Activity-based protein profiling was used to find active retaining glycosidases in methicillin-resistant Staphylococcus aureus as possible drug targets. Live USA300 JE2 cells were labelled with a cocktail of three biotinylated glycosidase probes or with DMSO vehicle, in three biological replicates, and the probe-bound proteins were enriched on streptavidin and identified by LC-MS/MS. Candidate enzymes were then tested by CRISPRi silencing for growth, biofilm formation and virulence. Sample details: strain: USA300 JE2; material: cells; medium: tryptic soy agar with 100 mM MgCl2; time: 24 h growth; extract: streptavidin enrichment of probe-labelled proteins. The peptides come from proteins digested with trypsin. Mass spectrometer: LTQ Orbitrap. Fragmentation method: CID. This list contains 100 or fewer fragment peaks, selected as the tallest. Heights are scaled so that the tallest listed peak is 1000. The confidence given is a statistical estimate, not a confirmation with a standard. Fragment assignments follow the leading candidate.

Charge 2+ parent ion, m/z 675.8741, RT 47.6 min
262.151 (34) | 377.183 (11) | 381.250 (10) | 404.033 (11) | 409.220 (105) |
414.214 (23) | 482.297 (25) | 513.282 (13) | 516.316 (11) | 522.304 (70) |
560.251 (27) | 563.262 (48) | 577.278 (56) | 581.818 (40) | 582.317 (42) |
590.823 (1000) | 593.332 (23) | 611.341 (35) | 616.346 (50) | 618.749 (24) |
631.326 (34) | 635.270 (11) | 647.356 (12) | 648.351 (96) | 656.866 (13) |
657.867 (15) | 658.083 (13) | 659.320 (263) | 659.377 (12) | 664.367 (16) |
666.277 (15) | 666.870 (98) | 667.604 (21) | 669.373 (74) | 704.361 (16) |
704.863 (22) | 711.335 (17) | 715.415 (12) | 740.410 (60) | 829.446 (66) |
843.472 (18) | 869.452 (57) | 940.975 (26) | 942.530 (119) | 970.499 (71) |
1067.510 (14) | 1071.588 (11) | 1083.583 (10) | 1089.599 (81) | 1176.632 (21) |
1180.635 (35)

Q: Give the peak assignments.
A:
262.15: y_2+
409.22: y_3+
522.30: y_4+
669.37: y_5+
740.41: y_6+
869.45: y_7+
970.50: y_8+
1083.58: y_9+
1180.64: y_10+
590.82: y_10++
381.25: b_4+
482.30: b_5+
611.34: b_6+
829.45: b_8+
942.53: b_9+
1089.60: b_10+
1176.63: b_11+
581.82: y_10-H2O++
593.33: b_6-H2O+
664.37: b_7-H2O+
1071.59: b_10-H2O+
666.87: precursor-H2O++
582.32: y_10-H2O++ isotope

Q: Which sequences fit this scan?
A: GLPLTEAFLFSR (99%)

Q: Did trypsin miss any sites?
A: No, none.

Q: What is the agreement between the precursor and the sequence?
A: The theoretical m/z is 675.8744, which gives an error of -0.5 ppm.